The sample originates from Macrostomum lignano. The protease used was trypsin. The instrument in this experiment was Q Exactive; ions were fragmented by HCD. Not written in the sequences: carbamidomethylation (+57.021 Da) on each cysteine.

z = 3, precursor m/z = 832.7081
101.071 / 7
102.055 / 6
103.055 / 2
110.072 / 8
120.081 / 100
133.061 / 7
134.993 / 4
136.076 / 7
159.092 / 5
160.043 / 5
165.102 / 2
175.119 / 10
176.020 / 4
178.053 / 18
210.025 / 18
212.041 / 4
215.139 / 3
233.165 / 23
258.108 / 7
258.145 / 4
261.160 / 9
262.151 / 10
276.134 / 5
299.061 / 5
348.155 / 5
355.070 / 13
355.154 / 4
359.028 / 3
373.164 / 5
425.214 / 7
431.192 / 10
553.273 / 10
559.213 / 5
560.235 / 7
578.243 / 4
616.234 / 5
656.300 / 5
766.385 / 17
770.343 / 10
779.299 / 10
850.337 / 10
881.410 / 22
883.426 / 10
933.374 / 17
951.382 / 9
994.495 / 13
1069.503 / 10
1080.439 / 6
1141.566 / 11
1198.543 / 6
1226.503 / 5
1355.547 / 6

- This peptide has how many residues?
  It has 20 residues.

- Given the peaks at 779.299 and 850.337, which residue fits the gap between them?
  Difference 71.038, in line with alanine (A) (residue mass 71.037).

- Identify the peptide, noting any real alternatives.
  (+42.01)-TDYHGYATFQEFLDNVQYSR (99%)

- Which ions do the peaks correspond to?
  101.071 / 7 Q immonium
102.055 / 6 E immonium
103.055 / 2 unassigned
110.072 / 8 H immonium
120.081 / 100 F immonium
133.061 / 7 unassigned
134.993 / 4 unassigned
136.076 / 7 Y immonium
159.092 / 5 unassigned
160.043 / 5 unassigned
165.102 / 2 unassigned
175.119 / 10 y(1)
176.020 / 4 unassigned
178.053 / 18 unassigned
210.025 / 18 unassigned
212.041 / 4 unassigned
215.139 / 3 unassigned
233.165 / 23 internal FL-CO
258.108 / 7 internal QE
258.145 / 4 unassigned
261.160 / 9 internal FL
262.151 / 10 y(2)
276.134 / 5 internal FQ
299.061 / 5 unassigned
348.155 / 5 unassigned
355.070 / 13 unassigned
355.154 / 4 unassigned
359.028 / 3 unassigned
373.164 / 5 unassigned
425.214 / 7 y(3)
431.192 / 10 unassigned
553.273 / 10 y(4)
559.213 / 5 b(4)
560.235 / 7 unassigned
578.243 / 4 unassigned
616.234 / 5 b(5)
656.300 / 5 unassigned
766.385 / 17 y(6)
770.343 / 10 unassigned
779.299 / 10 b(6)
850.337 / 10 b(7)
881.410 / 22 y(7)
883.426 / 10 unassigned
933.374 / 17 b(8)-H2O
951.382 / 9 b(8)
994.495 / 13 y(8)
1069.503 / 10 unassigned
1080.439 / 6 b(9)-H2O
1141.566 / 11 y(9)
1198.543 / 6 unassigned
1226.503 / 5 b(10)
1355.547 / 6 b(11)

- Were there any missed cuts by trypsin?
  None present.

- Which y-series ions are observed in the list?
  y1, y2, y3, y4, y6, y7, y8 and y9.